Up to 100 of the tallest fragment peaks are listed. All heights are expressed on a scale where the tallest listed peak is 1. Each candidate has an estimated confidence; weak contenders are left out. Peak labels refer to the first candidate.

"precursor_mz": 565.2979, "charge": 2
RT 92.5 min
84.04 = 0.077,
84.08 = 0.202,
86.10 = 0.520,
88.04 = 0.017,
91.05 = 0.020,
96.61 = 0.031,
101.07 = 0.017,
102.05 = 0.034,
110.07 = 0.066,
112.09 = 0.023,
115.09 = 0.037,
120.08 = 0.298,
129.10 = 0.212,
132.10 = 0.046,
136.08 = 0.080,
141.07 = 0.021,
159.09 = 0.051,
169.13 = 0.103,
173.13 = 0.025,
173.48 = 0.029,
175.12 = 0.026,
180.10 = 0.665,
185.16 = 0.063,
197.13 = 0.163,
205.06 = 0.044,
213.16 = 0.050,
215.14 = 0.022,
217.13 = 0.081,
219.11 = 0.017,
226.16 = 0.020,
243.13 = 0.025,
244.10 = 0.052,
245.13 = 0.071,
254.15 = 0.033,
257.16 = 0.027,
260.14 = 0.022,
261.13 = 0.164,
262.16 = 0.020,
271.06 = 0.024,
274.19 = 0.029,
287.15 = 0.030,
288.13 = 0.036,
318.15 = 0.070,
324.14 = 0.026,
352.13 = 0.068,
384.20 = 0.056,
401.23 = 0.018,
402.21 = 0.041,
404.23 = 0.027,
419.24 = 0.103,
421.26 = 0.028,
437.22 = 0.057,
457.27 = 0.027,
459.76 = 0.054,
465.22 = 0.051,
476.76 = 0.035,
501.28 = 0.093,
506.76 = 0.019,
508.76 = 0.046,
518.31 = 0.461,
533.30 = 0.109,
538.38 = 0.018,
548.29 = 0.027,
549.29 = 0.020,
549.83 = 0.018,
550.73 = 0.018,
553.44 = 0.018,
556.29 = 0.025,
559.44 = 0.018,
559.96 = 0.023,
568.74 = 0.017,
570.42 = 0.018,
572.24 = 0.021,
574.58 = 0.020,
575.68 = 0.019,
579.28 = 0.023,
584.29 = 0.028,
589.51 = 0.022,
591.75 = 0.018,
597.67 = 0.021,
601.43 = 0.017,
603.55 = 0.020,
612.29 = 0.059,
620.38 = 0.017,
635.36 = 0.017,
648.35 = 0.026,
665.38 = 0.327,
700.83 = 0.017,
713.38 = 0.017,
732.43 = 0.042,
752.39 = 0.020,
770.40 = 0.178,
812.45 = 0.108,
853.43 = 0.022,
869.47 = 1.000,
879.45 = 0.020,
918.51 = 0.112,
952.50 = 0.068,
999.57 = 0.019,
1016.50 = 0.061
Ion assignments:
- y2 +RV, 274.19
- y3 +F, 421.26
- y4 +P, 518.31
- y5 +F, 665.38
- y6 +F, 812.45
- y7 +G, 869.47
- y8 +M(ox), 1016.50
- y8^2+, 508.76
- b2 +LM(ox), 261.13
- b3 +G, 318.15
- b4 +F, 465.22
- b5 +F, 612.29
- b8^2+ +PFR, 506.76
- y2-NH3, 257.16
- y3-NH3, 404.23
- y4-NH3, 501.28
- y5-NH3, 648.35
- y8-CH4SO, 952.50
- y8-CH4SO^2+, 476.76
- b2-CH4SO, 197.13
- b3-CH4SO, 254.15
- b5-CH4SO, 548.29
- a4, 437.22
- a5, 584.29
- precursor-CH4SO^2+, 533.30
- precursor-H2O^2+, 556.29
- int(M(ox)G), 205.06
- int(FP-CO), 217.13
- int(FP), 245.13
- int(M(ox)GF), 352.13
- int(PFR), 401.23
- imm. L/I, 86.10
- imm. R-NH3, 112.09
- imm. F, 120.08
Leading candidate: LM(ox)GFFPFRV
Est. probability: 99%
Modifications: oxidation on M2
Theoretical neutral mass: 1128.5790 Da
Mass error: +2.0 ppm
Bond coverage: 8 of 8
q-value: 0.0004
Source protein: Little elongation complex subunit 2 (ICE2, Q659A1)
Protein positions: 201-209
Protein's organism: Homo sapiens
Precursor neutral mass: 1128.581 Da
Apparently also in the isolation window: VLWFKPVEL (2+, m/z 565.83): y1 132.10, b2 213.16, y4 457.27, y6 732.43, y7 918.51, b8 999.57

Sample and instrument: Derived from Homo sapiens. Sample details: run type: fraction series; strain: SK-N-MC expressing HLA-A*02:01; material: cells; health: Ewing sarcoma; treatment: interferon gamma; dose: 100 IU/mL; time: 24 h; extract: HLA class I peptides (bb7.2 immunoprecipitation); fraction: 10. Proteolytic digestion was not part of the sample preparation. Instrument: Orbitrap Fusion (fragmentation by HCD).